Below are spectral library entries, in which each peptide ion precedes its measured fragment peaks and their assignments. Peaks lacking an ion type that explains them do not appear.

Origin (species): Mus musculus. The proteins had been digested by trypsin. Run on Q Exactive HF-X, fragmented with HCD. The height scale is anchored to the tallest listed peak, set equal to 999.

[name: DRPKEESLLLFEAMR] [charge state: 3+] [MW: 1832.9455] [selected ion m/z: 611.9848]
mz | Relative | assignment
---: | ---: | ---:
653.308 | 999 | y5
766.393 | 763 | y6
879.477 | 377 | y7
506.239 | 353 | y4
120.081 | 319 | immonium F
478.247 | 238 | b8^2
469.244 | 192 | b8-H2O^2
534.791 | 153 | b9^2
272.135 | 153 | b2
955.488 | 146 | b8
1068.568 | 138 | b9
175.119 | 120 | y1
755.366 | 110 | b6
255.109 | 109 | b2-NH3
Chance of being right: 90%

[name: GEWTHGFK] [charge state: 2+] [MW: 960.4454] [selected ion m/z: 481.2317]
mz | Relative | assignment
---: | ---: | ---:
129.103 | 999 | y1-H2O
159.092 | 785 | immonium W
159.076 | 598 | a2
775.390 | 544 | y6
589.308 | 433 | y5
147.113 | 348 | y1
488.262 | 276 | y4
187.071 | 257 | b2
130.087 | 241 | y1-NH3
351.205 | 233 | y3
388.198 | 231 | y6^2
379.685 | 222 | y6-NH3^2
110.072 | 190 | immonium H
120.081 | 154 | immonium F
443.714 | 136 | y7-H2O^2
102.056 | 136 | immonium E
572.277 | 84 | y5-NH3
757.377 | 73 | y6-H2O
571.294 | 70 | y5-H2O
Chance of being right: 99%